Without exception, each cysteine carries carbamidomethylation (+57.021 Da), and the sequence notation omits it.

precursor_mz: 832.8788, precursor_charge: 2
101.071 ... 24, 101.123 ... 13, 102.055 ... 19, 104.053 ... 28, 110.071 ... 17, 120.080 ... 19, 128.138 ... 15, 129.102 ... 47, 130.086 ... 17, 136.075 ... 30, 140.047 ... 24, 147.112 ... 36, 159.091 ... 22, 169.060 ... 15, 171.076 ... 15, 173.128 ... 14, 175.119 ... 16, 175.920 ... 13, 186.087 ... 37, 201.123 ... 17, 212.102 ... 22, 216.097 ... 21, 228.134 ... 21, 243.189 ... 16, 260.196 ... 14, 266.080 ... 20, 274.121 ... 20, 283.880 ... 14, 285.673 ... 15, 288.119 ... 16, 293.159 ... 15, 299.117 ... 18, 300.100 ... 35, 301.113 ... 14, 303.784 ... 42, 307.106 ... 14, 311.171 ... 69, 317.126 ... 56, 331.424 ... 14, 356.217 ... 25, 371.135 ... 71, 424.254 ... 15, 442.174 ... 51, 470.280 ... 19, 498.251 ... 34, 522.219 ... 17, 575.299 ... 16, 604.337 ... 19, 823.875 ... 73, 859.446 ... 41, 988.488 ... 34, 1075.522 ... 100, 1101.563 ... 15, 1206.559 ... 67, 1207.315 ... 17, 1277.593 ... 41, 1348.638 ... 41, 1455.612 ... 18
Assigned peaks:
1075.522  y10
823.875  p-H2O++
371.135  b4-NH3
1206.559  y11
317.126  b3
442.174  b5-NH3
129.102  y1-H2O
1348.638  y13
1277.593  y12
859.446  y8
186.087  b2
147.112  y1
300.100  b3-NH3
988.488  y9
104.053  Imm-M
101.071  a1
228.134  int(NL)
274.121  int(MAA)
102.055  Imm-E
299.117  b3-H2O
130.086  y1-NH3
575.299  y5
169.060  b2-NH3
260.196  y2
301.113  int(EGN)
Candidate: QGMAAMSEGNLEDAIK
Confidence: almost certain
Modifications: none | Calculated monoisotopic mass: 1663.7546 Da | Error: -6.9 ppm | Explained intensity: 58% | Observed mass: 1663.743 Da | Stretches of unproven order: Q1-G2, G9-L11, E12-A14

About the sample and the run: The sample was taken from Actinia fragacea. Conditions of this sample: extract: SDT buffer protein extract, trypsin digest. The digest was prepared with trypsin. Acquisition: HCD on Q Exactive HF.